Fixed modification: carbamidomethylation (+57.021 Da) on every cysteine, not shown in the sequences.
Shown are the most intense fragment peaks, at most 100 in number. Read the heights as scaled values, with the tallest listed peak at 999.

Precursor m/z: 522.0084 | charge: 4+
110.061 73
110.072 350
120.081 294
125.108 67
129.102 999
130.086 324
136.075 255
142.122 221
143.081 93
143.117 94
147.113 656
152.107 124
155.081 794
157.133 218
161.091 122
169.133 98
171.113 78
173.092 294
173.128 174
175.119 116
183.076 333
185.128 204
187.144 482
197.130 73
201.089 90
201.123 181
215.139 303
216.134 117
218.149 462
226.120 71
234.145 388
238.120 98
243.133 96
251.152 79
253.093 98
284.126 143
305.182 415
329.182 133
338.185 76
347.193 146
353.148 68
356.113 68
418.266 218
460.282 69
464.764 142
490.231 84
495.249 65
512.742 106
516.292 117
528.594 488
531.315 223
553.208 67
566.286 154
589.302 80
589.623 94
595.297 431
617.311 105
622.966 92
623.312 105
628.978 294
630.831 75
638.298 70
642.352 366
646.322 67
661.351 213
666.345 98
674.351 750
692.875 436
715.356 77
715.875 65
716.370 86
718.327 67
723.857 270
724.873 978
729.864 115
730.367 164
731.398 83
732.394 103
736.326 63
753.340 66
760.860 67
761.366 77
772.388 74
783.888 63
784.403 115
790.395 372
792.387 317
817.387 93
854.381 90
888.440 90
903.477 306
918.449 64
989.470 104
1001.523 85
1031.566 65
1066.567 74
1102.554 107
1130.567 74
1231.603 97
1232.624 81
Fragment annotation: 147.113 is y1 | 234.145 is y2 | 305.182 is y3 | 418.266 is y4 | 661.351 is y6 | 790.395 is y7 | 903.477 is y8 | 1031.566 is y9 | 516.292 is y9^2+ | 630.831 is y11^2+ | 666.345 is y12^2+ | 723.857 is y13^2+ | 792.387 is y14^2+ | 528.594 is y14^3+ | 566.286 is y15^3+ | 595.297 is y16^3+ | 628.978 is y17^3+ | 201.089 is b2 | 129.102 is y1-18 | 130.086 is y1-17 | 216.134 is y2-18 | 201.123 is y4-17^2+ | 772.388 is y7-18 | 183.076 is b2-18 | 284.126 is b3-18 | 736.326 is b7-18 | 760.860 is b14-18^2+ | 173.092 is a2 | 110.072 is H immonium | 761.366 is b14-18^2+ M+1
Call: EATSLHDANDKLENELASK (prob. 99%)
Mods: none
Formula: C86H141N25O35
Theoretical neutral mass: 2084.0022 Da
Mass error: +1.1 ppm
Bond coverage: 15 of 18
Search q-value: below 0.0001
Precursor neutral mass: 2084.004 Da
Residues the ladder does not order: E1-A2, N9-D10, N14-E15

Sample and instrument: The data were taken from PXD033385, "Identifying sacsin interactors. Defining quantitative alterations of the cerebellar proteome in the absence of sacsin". Organisms in this study: Homo sapiens and Mus musculus. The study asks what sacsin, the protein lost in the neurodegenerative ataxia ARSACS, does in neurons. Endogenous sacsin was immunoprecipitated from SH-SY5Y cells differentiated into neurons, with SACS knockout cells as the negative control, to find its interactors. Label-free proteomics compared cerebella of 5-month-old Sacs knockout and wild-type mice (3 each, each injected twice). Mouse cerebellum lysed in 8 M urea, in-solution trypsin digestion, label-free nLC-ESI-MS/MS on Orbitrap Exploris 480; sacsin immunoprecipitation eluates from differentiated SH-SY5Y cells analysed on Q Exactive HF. Sample conditions: strain: C57BL/6; material: cerebellum; genotype: wild type; extract: whole tissue lysate (8 M urea); method: Orbitrap Exploris 480. The proteins were cleaved with trypsin. The technique used to fragment the peptides was HCD.